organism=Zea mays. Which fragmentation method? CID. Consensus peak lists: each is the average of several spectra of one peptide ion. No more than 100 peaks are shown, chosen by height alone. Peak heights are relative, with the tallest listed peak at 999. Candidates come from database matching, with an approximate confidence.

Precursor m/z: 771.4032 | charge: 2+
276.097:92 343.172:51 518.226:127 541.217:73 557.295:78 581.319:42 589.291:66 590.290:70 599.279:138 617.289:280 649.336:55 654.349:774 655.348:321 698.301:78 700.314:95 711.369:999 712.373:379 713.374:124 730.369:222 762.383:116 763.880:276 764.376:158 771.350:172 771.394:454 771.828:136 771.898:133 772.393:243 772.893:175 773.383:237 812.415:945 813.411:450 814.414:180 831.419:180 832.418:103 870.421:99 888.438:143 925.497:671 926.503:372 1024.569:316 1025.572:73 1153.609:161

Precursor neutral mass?
By the relation M = (m/z − 1.00728) × 2, M is 1540.792 Da.

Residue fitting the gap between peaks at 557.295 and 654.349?
The distance between the peaks is 97.054, which fits the residue mass of proline (P), 97.053.

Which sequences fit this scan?
MGSIEVLTGPPGEVR
Chance of being right: 99%

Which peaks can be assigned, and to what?
276.10 b3 | 518.23 b5 | 557.30 y5 | 589.29 a6 | 599.28 b6-H2O | 617.29 b6 | 654.35 y6 | 655.35 y6 13C | 711.37 y7 | 712.37 y7 13C | 713.37 y7 13C2 | 730.37 b7 | 762.38 precursor-H2O++ | 771.39 precursor++ | 771.90 precursor++ 13C | 772.39 precursor++ 13C2 | 772.89 precursor++ 13C3 | 812.42 y8 | 813.41 y8 13C | 814.41 y8 13C2 | 831.42 b8 | 832.42 b8 13C | 870.42 b9-H2O | 888.44 b9 | 925.50 y9 | 926.50 y9 13C | 1024.57 y10 | 1025.57 y10 13C | 1153.61 y11

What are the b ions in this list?
b3, b5, b6, b7, b8 and b9.

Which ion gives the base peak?
At m/z 711.369 the ion is y7, which denotes the last 7 residues (GPPGEVR), charge 1+.

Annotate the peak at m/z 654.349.
m/z 654.349 represents y6, namely the last 6 residues (PPGEVR), charge 1+.

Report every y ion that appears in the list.
y5, y6, y7, y8, y9, y10 and y11.